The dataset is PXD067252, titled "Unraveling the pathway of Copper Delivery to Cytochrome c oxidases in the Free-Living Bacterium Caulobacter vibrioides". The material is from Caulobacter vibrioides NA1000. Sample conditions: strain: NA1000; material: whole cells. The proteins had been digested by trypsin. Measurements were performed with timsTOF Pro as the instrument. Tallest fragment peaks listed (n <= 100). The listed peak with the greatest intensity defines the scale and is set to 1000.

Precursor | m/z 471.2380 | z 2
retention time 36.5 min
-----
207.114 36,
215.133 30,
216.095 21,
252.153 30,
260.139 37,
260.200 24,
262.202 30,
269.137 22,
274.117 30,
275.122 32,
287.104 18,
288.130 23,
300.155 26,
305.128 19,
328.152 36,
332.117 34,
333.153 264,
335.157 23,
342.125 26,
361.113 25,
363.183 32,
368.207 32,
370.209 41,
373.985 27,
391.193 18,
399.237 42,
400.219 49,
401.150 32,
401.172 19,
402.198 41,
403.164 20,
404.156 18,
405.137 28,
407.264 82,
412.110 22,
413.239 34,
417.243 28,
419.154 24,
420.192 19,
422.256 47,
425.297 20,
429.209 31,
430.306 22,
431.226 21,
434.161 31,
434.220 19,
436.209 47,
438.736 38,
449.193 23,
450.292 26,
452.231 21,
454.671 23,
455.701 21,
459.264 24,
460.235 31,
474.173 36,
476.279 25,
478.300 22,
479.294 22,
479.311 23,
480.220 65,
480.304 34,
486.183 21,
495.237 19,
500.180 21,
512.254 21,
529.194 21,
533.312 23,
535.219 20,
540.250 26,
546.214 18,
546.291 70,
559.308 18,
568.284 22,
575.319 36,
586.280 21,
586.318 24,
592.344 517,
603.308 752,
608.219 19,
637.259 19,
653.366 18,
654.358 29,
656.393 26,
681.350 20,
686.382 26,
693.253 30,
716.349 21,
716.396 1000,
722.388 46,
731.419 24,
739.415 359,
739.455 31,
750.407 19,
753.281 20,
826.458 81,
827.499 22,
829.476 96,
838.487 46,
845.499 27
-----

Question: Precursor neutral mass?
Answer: 940.461 Da, calculated as (m/z − 1.00728) × 2.

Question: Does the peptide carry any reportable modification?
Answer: No, none.

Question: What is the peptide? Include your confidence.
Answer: DSFNAFLK
ID confidence: almost certain

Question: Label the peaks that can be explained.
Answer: y2 at 260.20, FNA internal at 333.15, y6(2+) at 370.21, y3 at 407.26, y4 at 478.30, b5 at 535.22, y5-NH3 at 575.32, y5 at 592.34, y6-NH3 at 722.39, y6 at 739.42, y7 at 826.46
Probable second peptide in the scan: LLLGELER/2 at m/z 471.78, with y3 at 417.24, y4 at 546.29, y5 at 603.31, y6 at 716.40, y7 at 829.48